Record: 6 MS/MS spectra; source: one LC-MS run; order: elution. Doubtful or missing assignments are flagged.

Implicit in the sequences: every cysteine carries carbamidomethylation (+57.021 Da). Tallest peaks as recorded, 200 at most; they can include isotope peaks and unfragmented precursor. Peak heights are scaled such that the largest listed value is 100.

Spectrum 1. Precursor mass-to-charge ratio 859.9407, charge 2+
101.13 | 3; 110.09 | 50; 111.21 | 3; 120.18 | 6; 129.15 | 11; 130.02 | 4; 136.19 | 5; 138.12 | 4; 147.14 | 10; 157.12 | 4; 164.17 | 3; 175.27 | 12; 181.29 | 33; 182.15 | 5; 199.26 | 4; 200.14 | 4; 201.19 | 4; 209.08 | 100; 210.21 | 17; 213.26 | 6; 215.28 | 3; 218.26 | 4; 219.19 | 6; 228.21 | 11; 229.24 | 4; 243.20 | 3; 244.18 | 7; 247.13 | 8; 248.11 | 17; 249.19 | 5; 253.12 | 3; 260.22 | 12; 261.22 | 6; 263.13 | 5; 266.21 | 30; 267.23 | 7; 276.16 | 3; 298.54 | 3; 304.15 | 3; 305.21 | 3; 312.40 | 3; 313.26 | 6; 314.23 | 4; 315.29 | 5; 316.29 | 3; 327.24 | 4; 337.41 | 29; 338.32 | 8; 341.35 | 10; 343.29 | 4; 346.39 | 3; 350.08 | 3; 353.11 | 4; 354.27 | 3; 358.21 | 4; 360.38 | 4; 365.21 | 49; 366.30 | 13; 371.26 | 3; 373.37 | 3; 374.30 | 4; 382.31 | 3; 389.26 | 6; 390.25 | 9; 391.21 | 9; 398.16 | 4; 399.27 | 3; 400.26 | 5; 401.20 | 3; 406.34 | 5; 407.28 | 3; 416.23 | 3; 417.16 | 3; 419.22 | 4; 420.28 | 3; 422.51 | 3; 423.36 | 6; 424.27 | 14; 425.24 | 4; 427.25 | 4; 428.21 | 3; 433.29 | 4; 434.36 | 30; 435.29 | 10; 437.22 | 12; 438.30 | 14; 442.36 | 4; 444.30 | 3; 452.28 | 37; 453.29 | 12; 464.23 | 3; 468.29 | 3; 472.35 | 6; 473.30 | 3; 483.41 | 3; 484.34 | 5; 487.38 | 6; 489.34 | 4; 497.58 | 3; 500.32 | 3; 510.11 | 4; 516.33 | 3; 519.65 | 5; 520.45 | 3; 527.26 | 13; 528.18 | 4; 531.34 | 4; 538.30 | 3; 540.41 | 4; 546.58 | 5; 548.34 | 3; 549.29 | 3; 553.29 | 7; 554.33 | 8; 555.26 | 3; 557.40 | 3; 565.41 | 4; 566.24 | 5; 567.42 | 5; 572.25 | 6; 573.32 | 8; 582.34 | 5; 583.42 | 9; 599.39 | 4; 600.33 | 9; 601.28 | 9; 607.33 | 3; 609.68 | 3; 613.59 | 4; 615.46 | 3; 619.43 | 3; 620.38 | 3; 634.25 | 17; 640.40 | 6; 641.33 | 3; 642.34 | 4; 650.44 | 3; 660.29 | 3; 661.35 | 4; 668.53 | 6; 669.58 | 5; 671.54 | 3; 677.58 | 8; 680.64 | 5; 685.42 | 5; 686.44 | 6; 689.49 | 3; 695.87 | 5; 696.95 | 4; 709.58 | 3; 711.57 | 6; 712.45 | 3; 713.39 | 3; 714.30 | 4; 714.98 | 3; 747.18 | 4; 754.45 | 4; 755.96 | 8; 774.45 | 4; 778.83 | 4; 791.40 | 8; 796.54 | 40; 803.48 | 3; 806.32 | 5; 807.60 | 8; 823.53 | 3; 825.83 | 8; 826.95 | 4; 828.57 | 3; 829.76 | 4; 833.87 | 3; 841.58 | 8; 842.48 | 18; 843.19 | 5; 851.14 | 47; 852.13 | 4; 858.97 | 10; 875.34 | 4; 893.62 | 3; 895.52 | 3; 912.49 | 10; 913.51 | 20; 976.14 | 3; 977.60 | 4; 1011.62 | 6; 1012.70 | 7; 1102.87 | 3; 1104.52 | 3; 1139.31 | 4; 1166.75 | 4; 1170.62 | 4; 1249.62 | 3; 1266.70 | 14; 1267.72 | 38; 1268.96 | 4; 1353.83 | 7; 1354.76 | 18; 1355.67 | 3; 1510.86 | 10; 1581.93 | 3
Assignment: HAGVSPGTVSNALHNTR as its M+1 isotope
Conf.: good
Not ruled out: HAGVSPGTVSN(+0.98)ALHNTR (speculative)
A deamidated peptide is hard to tell from a heavier isotope of the unmodified one.
Calculated monoisotopic mass: 1716.8656 Da
Neutral mass: 1717.867 Da (M+1 peak)
Labelled peaks under the best match: b2 209.08; b4 365.21; b5 452.28; a2 181.29; b5-H2O 434.36; b3 266.21; b3-H2O 248.11; a5 424.27; y12 1266.70; b4 M+1 366.30; y4 527.26; y1 175.27; b5 M+1 453.29; y8 912.49; b5-H2O M+1 435.29; y3 390.25; y13^2 677.58; y9 1011.62; y5 640.40; y4 M+1 528.18; y1-H2O 157.12; b6-H2O 531.34; y5 M+1 641.33; b6 549.29; y12-NH3 1249.62; y2 276.16; y8-NH3 895.52

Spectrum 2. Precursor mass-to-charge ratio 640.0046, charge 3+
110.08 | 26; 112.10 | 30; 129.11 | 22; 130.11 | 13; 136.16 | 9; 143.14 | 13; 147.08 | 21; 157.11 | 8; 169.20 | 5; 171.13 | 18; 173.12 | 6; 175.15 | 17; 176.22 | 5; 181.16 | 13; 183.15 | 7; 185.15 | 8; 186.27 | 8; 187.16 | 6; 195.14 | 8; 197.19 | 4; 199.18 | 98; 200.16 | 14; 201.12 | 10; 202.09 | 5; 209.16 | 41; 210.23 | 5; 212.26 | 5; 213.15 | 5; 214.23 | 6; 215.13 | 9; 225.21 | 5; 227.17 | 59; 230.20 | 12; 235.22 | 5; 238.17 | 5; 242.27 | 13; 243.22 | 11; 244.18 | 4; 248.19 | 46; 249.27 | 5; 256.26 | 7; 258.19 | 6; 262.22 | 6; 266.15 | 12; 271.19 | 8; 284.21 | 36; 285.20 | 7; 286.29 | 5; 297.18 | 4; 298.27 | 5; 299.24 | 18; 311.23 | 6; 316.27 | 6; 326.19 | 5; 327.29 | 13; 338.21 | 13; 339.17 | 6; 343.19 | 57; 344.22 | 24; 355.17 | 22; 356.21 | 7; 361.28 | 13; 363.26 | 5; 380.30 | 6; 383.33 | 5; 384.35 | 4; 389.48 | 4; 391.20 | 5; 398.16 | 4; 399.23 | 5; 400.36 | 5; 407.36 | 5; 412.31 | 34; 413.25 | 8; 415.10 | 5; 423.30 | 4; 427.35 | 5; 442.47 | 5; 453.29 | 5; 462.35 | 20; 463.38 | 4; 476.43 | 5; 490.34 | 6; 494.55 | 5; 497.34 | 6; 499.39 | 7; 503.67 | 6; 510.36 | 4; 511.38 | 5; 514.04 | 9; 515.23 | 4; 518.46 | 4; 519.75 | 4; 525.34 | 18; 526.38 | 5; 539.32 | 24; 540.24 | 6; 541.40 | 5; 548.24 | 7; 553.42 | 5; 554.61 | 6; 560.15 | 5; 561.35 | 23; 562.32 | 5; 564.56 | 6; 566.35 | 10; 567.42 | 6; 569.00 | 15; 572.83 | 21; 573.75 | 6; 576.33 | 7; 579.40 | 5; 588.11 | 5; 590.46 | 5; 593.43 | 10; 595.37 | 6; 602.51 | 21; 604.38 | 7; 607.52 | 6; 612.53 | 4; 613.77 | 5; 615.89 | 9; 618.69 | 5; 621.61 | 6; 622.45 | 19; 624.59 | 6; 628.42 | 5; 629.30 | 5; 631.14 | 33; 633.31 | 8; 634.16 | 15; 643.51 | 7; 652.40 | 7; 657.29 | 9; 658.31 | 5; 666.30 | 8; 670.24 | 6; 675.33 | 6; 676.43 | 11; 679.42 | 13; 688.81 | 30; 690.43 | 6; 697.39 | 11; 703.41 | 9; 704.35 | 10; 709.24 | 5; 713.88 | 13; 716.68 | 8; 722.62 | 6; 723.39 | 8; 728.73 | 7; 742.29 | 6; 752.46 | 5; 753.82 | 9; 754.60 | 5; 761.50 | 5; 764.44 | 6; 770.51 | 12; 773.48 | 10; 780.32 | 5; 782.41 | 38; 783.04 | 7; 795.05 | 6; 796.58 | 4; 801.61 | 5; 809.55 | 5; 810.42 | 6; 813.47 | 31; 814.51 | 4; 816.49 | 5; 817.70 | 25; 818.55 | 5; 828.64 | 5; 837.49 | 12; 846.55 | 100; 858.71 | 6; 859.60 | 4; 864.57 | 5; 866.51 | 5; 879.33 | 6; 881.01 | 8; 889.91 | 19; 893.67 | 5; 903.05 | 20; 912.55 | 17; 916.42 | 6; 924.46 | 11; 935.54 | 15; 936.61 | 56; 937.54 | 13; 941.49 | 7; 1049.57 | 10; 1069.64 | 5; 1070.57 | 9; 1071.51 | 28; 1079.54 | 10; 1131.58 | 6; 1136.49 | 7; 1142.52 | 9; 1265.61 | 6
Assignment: (+26.02)-ISGAGIQESHVHDVTITK
Conf.: good
Calculated monoisotopic mass: 1916.9956 Da
Neutral mass: 1916.992 Da
Labelled peaks: y16^2 846.55; a2 199.18; b2 227.17; y2 248.19; b2-H2O 209.16; b8 or y14^2 782.41; b3 284.21; b5 412.31; y7 813.47; a1 112.10; imm. H 110.08; y5 561.35; b4 355.17; y1-H2O 129.11; y1 147.08; y4 462.35; y17^2 889.91; b6 or y9^2 525.34; y8 912.55; y10^2 569.00; parent-H2O^3 634.16; y3 361.28; y3^2 181.16; b13^2 679.42; b3-H2O 266.15; b15-H2O^2 770.51; y2-H2O 230.20; y12^2 697.39; y6 676.43; y9 1049.57; y13^2 753.82; b5 M+1 413.25; b4 M+1 356.21; b8-H2O 764.44; y11 1265.61; y5 M+1 562.32; y7 M+1 814.51; y4 M+1 463.38

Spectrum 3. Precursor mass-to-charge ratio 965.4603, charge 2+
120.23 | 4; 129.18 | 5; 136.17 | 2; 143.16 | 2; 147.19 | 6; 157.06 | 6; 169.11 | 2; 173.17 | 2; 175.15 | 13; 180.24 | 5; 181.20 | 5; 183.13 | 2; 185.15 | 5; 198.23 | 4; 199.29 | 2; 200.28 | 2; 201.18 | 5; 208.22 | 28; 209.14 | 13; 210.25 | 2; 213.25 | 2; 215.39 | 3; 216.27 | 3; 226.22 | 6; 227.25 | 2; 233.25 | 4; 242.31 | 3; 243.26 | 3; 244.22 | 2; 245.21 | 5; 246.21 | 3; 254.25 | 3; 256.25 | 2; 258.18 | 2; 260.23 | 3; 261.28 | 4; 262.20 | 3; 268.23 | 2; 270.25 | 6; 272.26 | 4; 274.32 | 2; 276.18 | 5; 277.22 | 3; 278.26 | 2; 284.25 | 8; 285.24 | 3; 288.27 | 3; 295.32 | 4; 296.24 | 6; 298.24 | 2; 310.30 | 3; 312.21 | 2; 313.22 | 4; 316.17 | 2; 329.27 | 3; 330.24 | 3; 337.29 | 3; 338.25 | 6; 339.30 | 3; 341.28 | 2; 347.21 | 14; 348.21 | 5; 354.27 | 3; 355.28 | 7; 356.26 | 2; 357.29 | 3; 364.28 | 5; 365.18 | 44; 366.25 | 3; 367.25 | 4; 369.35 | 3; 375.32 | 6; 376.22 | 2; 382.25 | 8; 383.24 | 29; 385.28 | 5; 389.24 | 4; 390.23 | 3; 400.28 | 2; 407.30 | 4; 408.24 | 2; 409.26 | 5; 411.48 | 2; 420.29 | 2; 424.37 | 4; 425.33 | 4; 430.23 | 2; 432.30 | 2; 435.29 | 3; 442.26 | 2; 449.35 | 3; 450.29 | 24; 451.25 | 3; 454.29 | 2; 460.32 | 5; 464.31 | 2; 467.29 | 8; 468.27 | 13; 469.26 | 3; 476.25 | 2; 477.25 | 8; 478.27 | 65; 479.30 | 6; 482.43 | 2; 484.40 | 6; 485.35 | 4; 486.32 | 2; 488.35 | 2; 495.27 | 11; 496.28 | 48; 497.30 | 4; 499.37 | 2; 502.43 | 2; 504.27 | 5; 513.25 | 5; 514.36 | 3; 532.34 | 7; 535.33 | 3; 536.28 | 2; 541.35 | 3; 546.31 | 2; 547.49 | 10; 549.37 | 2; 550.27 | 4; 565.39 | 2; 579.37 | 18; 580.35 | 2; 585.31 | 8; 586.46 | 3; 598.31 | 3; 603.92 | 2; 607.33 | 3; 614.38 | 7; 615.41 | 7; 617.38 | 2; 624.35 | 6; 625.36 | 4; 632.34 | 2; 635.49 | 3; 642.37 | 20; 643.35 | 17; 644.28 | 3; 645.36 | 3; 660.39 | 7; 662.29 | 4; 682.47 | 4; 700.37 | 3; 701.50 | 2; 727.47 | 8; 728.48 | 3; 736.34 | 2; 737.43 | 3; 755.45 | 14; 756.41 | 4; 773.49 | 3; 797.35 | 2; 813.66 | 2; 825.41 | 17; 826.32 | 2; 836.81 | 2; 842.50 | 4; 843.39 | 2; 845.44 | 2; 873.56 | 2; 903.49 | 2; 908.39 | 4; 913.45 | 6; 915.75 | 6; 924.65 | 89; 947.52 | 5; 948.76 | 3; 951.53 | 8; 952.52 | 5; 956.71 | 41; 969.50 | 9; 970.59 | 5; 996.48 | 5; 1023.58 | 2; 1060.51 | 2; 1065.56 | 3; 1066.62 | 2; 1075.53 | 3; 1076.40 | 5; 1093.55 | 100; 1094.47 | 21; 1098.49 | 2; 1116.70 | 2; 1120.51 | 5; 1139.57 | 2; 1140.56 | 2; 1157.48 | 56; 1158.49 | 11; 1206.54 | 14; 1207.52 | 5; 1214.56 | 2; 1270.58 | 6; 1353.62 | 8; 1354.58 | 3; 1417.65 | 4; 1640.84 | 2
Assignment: QPSSLFIPM(+15.99)AW(+31.99)QSFSR
Conf.: good
Calculated monoisotopic mass: 1928.9091 Da
Neutral mass: 1928.906 Da
Labelled peaks: y4-H2O 478.27; y9 1157.48; y4 496.28; parent-H2O^2 956.71; b4-NH3 383.24; b2-H2O 208.22; b6-H2O 642.37; y9^2 579.37; y6-NH3 825.41; b7-H2O 755.45; y1 175.15; b5-H2O 495.27; y9 M+1 1158.49; b4-H2O 382.25; b6 660.39; b2 226.22; y10 1270.58; b3-NH3 296.24; y7 913.45; y5 624.35; b5 513.25; y3 409.26; a2 198.23; b3 313.22; imm. F 120.23; y4 M+1 497.30; b7 773.49; b4 400.28; a6 632.34; y6-NH3 M+1 826.32

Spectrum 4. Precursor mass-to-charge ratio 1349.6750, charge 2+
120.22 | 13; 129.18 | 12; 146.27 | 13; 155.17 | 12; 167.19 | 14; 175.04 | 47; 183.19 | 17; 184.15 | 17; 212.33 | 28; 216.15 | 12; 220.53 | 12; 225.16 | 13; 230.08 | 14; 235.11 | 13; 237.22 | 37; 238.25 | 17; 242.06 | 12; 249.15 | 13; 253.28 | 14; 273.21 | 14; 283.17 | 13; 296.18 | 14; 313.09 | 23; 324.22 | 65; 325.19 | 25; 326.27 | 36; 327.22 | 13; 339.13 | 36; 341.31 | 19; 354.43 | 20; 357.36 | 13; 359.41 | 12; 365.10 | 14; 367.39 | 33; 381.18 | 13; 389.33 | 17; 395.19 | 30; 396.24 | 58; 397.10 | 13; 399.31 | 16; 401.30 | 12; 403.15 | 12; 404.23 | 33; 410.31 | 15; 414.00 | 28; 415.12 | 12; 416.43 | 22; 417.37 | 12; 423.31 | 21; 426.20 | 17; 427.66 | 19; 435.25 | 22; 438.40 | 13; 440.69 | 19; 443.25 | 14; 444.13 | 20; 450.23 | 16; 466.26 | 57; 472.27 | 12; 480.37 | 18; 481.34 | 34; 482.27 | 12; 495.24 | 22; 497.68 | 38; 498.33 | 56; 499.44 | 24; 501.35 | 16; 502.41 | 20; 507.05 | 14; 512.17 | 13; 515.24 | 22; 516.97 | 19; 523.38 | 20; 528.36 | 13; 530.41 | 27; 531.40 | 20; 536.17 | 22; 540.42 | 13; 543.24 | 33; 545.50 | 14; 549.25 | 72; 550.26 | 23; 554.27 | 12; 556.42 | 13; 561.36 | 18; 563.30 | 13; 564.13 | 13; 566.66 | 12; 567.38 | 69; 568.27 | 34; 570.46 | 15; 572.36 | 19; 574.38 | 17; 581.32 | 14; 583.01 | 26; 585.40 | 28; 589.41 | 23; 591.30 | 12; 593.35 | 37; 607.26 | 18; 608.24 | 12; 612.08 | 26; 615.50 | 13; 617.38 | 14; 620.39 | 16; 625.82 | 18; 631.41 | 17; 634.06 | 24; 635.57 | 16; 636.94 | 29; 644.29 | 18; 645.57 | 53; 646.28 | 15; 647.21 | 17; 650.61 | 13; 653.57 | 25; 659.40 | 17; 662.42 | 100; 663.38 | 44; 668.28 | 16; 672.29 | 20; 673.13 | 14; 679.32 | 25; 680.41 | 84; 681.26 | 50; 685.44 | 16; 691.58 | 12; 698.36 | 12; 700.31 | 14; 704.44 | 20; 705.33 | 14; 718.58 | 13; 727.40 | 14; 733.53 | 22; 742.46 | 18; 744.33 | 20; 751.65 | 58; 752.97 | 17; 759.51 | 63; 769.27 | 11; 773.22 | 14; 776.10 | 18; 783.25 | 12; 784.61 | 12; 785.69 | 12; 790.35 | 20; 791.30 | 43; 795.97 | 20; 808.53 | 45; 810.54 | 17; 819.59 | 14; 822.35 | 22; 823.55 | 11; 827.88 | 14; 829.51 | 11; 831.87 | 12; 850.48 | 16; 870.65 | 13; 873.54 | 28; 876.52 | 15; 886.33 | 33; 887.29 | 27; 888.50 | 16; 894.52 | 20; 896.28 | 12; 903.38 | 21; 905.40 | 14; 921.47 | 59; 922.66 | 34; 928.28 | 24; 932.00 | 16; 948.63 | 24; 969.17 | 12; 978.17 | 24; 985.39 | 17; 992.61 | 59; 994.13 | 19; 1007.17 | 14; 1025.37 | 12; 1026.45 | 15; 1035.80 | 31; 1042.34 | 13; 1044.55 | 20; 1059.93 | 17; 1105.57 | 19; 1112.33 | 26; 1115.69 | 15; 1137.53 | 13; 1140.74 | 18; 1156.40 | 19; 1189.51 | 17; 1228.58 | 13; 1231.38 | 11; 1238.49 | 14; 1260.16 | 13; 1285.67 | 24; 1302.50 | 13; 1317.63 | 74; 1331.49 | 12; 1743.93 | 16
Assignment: VHSAATIAGIAFANAFLGVCHSM(+15.99)AHK as its M+1 isotope
Conf.: firm
Calculated monoisotopic mass: 2696.3315 Da
Neutral mass: 2697.335 Da (M+1 peak)
Labelled peaks: b7-H2O 662.42; b7 680.41; b6-H2O 549.25; b6 567.38; b3 324.22; b10 921.47; b11 992.61; b8 751.65; b5 466.26; b9 808.53; b7-H2O M+1 663.38; b2 237.22; b10 M+1 922.66; b6 M+1 568.27; y7 886.33; b4 395.19; y11-NH3 1285.67; b6-H2O M+1 550.26; y5 589.41; b8-H2O 733.53; y4 502.41; a3 296.18; imm. F 120.22; y1-H2O 129.18

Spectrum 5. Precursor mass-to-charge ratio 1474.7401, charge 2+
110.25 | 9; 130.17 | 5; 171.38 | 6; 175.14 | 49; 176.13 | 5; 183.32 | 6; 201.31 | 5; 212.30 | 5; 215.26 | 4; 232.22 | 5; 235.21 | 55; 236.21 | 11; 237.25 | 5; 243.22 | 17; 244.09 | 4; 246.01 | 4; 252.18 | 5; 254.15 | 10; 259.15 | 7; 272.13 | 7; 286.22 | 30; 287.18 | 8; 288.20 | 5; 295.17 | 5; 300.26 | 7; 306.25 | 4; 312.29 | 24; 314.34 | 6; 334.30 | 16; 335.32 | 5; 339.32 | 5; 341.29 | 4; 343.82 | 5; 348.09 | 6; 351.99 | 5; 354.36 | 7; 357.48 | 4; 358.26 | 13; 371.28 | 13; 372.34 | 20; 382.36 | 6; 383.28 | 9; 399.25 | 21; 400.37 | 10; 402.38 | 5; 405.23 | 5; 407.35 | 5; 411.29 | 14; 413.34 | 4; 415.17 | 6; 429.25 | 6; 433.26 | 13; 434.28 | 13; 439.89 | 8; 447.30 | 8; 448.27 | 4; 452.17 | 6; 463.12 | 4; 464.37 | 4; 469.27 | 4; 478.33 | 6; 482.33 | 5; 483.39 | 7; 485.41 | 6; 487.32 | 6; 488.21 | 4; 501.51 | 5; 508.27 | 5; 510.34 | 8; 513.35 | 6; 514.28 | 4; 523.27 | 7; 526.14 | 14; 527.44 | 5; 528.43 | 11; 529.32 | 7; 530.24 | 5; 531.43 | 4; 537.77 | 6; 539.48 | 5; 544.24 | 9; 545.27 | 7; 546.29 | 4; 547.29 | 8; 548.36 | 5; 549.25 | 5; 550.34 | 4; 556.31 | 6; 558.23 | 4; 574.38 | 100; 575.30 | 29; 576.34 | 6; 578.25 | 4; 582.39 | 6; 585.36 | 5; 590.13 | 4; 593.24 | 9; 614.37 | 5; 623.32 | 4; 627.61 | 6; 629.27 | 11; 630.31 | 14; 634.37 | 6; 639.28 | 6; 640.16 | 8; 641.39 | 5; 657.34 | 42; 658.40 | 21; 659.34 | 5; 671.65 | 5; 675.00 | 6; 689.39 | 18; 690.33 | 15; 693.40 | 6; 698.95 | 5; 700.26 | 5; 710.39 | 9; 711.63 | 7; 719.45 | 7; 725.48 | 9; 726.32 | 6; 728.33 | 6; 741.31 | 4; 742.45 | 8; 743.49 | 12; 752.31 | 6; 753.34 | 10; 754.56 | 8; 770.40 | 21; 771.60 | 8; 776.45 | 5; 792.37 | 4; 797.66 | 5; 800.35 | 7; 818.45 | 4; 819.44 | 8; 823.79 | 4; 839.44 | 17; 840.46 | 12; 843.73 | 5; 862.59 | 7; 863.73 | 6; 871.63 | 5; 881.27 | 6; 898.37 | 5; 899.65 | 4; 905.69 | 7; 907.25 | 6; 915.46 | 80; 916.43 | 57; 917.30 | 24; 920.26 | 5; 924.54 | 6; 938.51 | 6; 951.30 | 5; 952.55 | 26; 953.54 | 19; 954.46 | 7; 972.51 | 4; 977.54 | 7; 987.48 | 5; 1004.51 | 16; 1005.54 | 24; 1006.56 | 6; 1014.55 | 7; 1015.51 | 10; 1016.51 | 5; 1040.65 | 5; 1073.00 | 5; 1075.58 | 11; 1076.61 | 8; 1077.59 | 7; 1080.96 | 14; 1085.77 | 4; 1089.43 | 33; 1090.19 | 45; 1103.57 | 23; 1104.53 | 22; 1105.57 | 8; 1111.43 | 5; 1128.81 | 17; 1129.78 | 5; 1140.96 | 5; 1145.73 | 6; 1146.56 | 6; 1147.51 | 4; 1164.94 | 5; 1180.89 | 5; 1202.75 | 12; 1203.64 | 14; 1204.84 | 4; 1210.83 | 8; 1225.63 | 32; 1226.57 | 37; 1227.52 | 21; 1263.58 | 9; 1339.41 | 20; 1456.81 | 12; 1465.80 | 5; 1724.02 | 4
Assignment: GLDIEELPHVVNYELPNVPEDYVHR as its M+2 isotope
Conf.: fair
Not ruled out: GLDIEELPHVVNYELPN(+0.98)VPEDYVHR as its M+1 isotope (speculative)
A deamidated peptide is hard to tell from a heavier isotope of the unmodified one.
Neutral mass: 2947.466 Da (M+2 peak)
Labelled peaks under the best match: y4 574.38; y7 915.46; y7 M+1 916.43; y1 175.14; b6 657.34; y18^2 1089.43; y10 1225.63; b3 286.22; y4 M+1 575.30; y2 312.29; b10 1103.57; b4 399.25; b6 M+1 658.40; b7 770.40; y5 689.39; a8 839.44; b9 1004.51; y3 411.29; a4 371.28; b11 1202.75; a6 629.27; a10 1075.58; b5 528.43; b5-H2O 510.34; a7 742.45; y8 1014.55; y6-H2O 800.35; y4-H2O 556.31; b7-H2O 752.31; b6-H2O 639.28; y2-NH3 295.17; y6 818.45

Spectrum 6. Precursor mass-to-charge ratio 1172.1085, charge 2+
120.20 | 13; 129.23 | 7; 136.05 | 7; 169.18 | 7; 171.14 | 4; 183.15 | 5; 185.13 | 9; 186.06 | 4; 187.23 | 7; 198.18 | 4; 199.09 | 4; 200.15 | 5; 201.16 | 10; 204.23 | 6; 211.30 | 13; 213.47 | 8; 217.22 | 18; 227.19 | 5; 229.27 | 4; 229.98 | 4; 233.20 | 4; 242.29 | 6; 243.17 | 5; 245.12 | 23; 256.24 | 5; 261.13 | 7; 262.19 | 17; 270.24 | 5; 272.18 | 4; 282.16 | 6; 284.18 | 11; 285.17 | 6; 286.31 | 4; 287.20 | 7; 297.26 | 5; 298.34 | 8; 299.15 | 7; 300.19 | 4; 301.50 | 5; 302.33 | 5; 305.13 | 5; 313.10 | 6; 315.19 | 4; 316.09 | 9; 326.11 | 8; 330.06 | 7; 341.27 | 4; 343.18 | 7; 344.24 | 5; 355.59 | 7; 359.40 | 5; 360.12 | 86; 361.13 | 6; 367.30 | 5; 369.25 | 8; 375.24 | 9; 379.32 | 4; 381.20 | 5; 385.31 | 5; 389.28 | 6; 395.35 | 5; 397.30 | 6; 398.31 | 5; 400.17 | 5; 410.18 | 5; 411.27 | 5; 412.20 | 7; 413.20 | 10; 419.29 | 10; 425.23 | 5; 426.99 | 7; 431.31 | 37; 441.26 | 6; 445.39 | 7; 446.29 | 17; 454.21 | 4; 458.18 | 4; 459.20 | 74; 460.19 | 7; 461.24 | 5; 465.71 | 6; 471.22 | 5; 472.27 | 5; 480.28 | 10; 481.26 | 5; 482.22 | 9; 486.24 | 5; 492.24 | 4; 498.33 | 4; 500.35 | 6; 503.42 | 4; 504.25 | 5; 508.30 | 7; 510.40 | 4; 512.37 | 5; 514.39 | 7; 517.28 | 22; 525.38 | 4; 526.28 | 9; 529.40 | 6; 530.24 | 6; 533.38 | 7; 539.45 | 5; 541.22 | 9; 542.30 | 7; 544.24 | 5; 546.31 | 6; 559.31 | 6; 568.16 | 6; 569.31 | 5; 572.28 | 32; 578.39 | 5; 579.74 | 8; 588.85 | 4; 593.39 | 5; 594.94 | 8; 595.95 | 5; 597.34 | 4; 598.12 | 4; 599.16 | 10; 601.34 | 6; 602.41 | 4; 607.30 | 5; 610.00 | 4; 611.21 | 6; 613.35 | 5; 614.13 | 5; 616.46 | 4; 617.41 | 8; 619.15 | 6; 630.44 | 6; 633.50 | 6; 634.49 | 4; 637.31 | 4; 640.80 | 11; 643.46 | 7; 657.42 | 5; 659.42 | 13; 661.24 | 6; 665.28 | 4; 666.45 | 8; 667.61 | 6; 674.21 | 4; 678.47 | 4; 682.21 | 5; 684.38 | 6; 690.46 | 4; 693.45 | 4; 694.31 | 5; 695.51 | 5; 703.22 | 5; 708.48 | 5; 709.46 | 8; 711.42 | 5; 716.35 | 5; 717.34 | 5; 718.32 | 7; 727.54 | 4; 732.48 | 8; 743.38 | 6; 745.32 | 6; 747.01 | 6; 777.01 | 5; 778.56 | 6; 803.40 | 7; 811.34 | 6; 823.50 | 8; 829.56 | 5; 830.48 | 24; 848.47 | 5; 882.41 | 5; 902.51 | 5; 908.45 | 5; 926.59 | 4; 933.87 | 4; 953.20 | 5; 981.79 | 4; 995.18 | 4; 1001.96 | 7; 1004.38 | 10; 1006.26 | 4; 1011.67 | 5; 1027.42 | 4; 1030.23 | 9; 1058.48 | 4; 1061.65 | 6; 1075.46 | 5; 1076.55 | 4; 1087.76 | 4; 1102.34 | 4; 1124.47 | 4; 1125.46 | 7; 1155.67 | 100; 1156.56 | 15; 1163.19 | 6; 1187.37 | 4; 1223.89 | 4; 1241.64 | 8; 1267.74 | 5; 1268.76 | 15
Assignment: (+26.02)-AFDVLSDDDALPLDSLLAAISR
Conf.: good
Calculated monoisotopic mass: 2342.2006 Da
Neutral mass: 2342.202 Da
Labelled peaks: y11 1155.67; b3 360.12; b4 459.20; a4 431.31; b5 572.28; y8 830.48; b2 245.12; y5 517.28; a2 217.22; y4 446.29; y2 262.19; y11 M+1 1156.56; y12 1268.76; imm. F 120.20; b6 659.42; b9 1004.38; y3 375.24; b4 M+1 460.19; y6 630.44; y7 743.38; b3 M+1 361.13; b10 1075.46; b10 M+1 1076.55

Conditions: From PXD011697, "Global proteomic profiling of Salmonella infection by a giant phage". The sample: organism: Salmonella enterica serovar Typhimurium; material: cells; medium: M9CA medium with glucose. Digestion was done with trypsin. The mass spectrometer was Orbitrap Fusion Lumos. The fragment scans are low resolution (about ±0.5 m/z).